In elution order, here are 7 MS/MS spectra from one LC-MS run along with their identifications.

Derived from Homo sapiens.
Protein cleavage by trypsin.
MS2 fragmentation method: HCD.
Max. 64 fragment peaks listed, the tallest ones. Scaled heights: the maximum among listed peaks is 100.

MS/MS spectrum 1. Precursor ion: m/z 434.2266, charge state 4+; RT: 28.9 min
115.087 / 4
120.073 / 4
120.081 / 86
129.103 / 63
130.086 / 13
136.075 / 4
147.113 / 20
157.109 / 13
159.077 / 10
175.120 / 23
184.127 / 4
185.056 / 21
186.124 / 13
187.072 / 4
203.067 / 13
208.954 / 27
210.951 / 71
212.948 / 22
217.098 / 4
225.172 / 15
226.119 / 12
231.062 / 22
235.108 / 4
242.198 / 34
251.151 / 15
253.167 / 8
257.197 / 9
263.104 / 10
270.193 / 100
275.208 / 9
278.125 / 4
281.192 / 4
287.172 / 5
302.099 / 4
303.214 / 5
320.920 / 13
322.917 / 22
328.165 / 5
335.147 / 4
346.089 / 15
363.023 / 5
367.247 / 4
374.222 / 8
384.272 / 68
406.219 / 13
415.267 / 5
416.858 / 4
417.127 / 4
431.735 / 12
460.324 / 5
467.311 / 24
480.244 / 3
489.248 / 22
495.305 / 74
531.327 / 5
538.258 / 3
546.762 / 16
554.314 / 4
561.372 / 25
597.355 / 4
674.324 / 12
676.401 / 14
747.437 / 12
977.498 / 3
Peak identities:
immonium F 120.081
y1-H2O 129.103
y1-NH3 130.086
y1 147.113
internal-TG 159.077
b3-H2O++ 175.120
b3++ 184.127
internal-GK 186.124
internal-DA 187.072
internal-DD-CO 203.067
internal-PQ 226.119
internal-DD 231.062
internal-FD-CO 235.108
a2 242.198
b2-NH3 253.167
y2-H2O 257.197
internal-FD 263.104
b2 270.193
y2 275.208
y5++ 281.192
internal-TGK 287.172
internal-DDA 302.099
internal-DDD 346.089
b3 367.247
y7++ 374.222
internal-TGKK 415.267
internal-DDDA 417.127
y8++ 431.735
y4 460.324
a4 467.311
y9-H2O++ 480.244
y9++ 489.248
b4 495.305
y10++ 546.762
y5 561.372
y6 676.401
y7 747.437
y9 977.498
Likeliest peptide: RLPQFDDDADTGKKK (99%)

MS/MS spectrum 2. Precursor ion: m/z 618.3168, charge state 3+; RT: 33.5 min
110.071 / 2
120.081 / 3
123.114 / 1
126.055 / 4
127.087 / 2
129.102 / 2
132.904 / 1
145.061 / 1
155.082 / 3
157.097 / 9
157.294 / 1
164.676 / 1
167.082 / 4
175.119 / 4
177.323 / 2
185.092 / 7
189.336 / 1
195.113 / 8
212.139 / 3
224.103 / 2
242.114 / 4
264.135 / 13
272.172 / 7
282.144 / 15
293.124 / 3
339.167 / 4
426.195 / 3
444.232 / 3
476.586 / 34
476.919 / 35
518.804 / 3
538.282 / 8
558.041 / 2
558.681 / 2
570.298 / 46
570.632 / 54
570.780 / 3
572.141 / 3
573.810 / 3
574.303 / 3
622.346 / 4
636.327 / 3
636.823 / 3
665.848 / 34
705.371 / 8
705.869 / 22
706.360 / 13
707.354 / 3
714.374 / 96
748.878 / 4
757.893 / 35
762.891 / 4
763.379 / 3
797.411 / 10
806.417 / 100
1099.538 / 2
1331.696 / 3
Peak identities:
immonium F 120.081
internal-GP-CO 127.087
b2 145.061
internal-GP 155.082
internal-PS-CO 157.097
internal-PS-H2O 167.082
y1 175.119
internal-PS 185.092
internal-PP 195.113
b3-H2O 224.103
b3 242.114
internal-PPS-H2O 264.135
y2 272.172
internal-PPS 282.144
b4 339.167
b5 426.195
y17+++ 570.298
y17+++ 13C 570.632
y11++ 573.810
y6-NH3 622.346
y13++ 665.848
y14-H2O++ 705.371
y14++ 714.374
y15++ 757.893
y16-H2O++ 797.411
y16++ 806.417
Likeliest peptide: SGPPSPPSTATSFGGPRPR (90%)

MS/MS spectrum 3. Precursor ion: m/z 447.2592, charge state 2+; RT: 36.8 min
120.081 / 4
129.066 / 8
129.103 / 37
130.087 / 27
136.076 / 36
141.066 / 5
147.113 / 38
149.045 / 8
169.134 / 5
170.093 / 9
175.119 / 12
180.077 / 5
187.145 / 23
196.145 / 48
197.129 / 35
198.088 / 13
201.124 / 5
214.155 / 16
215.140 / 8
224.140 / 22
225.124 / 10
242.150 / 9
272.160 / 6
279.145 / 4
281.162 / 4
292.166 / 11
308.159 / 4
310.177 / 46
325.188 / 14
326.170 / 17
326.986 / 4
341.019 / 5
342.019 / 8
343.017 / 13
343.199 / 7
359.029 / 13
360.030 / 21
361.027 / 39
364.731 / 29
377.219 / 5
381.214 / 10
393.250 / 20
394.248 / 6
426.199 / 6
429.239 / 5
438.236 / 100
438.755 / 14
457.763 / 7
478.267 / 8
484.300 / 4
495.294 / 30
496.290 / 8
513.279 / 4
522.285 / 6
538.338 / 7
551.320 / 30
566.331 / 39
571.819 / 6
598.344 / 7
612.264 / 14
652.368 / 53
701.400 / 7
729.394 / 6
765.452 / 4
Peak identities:
internal-GA 129.066
y1-H2O 129.103
y1-NH3 130.087
immonium Y 136.076
y1 147.113
internal-LT-CO 187.145
internal-LT-H2O 197.129
a2 214.155
internal-LT 215.140
b2-H2O 224.140
b2-NH3 225.124
b2 242.150
internal-TLG 272.160
y2-H2O 292.166
y2 310.177
b3-H2O 325.188
b3-NH3 326.170
b3 343.199
y3 381.214
y4 438.236
b5-H2O 495.294
y5 551.320
b6-H2O 566.331
y6 652.368
b7-H2O 729.394
y7 765.452
Likeliest peptide: QLTLGAYK (99%)

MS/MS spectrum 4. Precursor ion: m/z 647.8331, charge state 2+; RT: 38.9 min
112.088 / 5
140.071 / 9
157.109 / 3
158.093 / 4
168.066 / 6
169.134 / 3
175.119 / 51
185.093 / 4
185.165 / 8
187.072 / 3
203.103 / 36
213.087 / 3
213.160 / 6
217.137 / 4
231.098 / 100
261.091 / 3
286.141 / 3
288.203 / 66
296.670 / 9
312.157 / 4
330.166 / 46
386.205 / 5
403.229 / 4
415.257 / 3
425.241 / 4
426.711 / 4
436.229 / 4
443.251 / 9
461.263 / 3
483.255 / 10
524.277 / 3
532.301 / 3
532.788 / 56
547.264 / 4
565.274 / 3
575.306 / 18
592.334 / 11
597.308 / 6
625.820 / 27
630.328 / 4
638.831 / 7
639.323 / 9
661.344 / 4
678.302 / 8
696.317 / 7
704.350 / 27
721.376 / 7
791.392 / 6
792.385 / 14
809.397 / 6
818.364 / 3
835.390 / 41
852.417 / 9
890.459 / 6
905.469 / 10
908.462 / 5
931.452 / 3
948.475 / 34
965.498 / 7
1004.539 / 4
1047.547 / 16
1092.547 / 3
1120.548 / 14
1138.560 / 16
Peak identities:
immonium R-NH3 112.088
y1-H2O 157.109
y1-NH3 158.093
y1 175.119
internal-VL-CO 185.165
a2 203.103
b2-H2O 213.087
internal-VL 213.160
b2 231.098
internal-ME 261.091
b3-H2O 312.157
b3 330.166
a4 415.257
b4-H2O 425.241
y6++ 426.711
b4 443.251
y3-NH3 461.263
y7++ 483.255
y8-NH3++ 524.277
y8++ 532.788
internal-ENFR 547.264
y4-NH3 575.306
y4 592.334
y9++ 597.308
p-H2O++ 638.831
p-NH3++ 639.323
y5-NH3 704.350
y5 721.376
y6-NH3 835.390
y6 852.417
y7-NH3 948.475
y7 965.498
y8-NH3 1047.547
a9 1092.547
b9 1120.548
Likeliest peptide: TEVLMENFRR (99%)

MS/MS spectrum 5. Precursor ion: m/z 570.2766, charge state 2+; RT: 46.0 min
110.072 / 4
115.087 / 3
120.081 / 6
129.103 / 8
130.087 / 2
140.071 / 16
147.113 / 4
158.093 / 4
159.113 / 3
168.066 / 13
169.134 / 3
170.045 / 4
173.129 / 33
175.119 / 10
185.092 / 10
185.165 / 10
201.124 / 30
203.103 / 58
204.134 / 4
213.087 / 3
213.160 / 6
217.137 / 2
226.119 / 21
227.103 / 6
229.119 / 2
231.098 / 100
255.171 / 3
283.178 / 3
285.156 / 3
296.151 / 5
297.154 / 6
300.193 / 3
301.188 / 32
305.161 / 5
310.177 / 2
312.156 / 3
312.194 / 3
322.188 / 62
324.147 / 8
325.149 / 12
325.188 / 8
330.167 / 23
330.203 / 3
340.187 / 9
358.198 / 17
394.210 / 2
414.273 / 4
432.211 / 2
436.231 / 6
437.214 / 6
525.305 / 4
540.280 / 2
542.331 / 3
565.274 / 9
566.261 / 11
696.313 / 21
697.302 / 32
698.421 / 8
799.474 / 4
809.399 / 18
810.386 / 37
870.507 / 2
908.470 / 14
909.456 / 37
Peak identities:
immonium F 120.081
y1-NH3 158.093
y1 175.119
internal-VL-CO 185.165
a2 203.103
b2-H2O 213.087
internal-VL 213.160
internal-EV 229.119
b2 231.098
y2-NH3 305.161
b3-H2O 312.156
y2 322.188
b3 330.167
y3 437.214
y4 566.261
y5 697.302
y6 810.386
y7 909.456
Likeliest peptide: TEVLMEN[Deamidated]FR (99%)
Probable co-eluting peptide: SLVPQVSQATGVQLPGK (3+, m/z 570.33): y1 147.113, b2 201.124, y2 204.134, b3 300.193, y3 301.188, y4 414.273, b5 525.305, y5 542.331, y7 698.421, y8 799.474, y9 870.507

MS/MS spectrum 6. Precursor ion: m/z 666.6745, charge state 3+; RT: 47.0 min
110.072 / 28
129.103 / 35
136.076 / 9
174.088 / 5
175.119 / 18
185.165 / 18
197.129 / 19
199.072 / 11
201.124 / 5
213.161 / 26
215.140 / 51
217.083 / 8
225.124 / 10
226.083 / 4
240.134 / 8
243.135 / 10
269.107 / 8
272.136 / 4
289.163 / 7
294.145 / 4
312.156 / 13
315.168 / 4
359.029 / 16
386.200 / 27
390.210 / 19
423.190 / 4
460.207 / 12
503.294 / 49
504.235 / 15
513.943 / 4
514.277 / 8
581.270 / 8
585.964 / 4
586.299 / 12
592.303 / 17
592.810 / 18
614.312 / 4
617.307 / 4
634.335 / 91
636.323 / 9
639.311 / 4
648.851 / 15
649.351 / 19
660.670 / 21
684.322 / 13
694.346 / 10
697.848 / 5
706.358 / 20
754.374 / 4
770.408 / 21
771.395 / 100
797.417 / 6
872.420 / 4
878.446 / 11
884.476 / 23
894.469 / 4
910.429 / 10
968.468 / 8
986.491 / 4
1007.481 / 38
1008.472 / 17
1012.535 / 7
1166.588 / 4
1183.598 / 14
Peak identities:
immonium H 110.072
y1 175.119
internal-SE-H2O 199.072
internal-LS 201.124
a2 215.140
internal-SE 217.083
b2-H2O 225.124
b2 243.135
internal-HM 269.107
y2-NH3 272.136
y2 289.163
b3-H2O 312.156
y6++ 386.200
y3 390.210
internal-SEKD 460.207
y4 503.294
y15+++ 585.964
y10++ 592.303
y10++ 13C 592.810
b11++ 614.312
y5-NH3 617.307
y5 634.335
y11++ 648.851
y11++ 13C 649.351
p-H2O+++ 660.670
b6-H2O 684.322
y12-NH3++ 697.848
y12++ 706.358
y6-NH3 754.374
y13++ 770.408
y6 771.395
y15++ 878.446
y7 884.476
b9-H2O 968.468
b9 986.491
y8 1012.535
y10 1183.598
Likeliest peptide: ELSEKDIGNQLHMLTNR (99%)

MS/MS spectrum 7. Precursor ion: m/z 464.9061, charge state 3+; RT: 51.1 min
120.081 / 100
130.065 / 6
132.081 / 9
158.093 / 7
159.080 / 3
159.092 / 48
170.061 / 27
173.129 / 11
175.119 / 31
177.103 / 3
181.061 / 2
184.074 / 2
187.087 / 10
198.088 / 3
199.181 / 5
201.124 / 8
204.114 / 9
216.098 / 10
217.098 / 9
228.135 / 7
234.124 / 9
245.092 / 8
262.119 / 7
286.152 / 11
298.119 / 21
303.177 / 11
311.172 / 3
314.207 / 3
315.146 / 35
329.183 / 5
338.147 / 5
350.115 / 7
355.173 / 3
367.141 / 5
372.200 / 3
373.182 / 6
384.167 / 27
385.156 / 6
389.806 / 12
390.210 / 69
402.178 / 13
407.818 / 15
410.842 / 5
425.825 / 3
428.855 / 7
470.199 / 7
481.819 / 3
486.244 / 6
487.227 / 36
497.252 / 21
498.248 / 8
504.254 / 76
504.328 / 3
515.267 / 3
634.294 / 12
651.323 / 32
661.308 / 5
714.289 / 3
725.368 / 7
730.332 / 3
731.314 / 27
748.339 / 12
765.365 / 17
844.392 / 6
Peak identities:
immonium F 120.081
y1-NH3 158.093
immonium W 159.092
internal-SL-CO 173.129
y1 175.119
internal-QS-H2O 198.088
internal-SL 201.124
internal-QS 216.098
internal-LN 228.135
internal-NF-CO 234.124
internal-NF 262.119
y2-NH3 286.152
b2-NH3 298.119
y2 303.177
internal-QSL-H2O 311.172
internal-SLL 314.207
b2 315.146
internal-QSL 329.183
y3-H2O 372.200
y3-NH3 373.182
b3-H2O 384.167
y3 390.210
b3 402.178
y4-H2O 486.244
y4-NH3 487.227
b4-H2O 497.252
y4 504.254
b4 515.267
y5-NH3 634.294
y5 651.323
b6-NH3 725.368
y6-NH3 748.339
y6 765.365
Likeliest peptide: WQSLLNFNSQR (99%)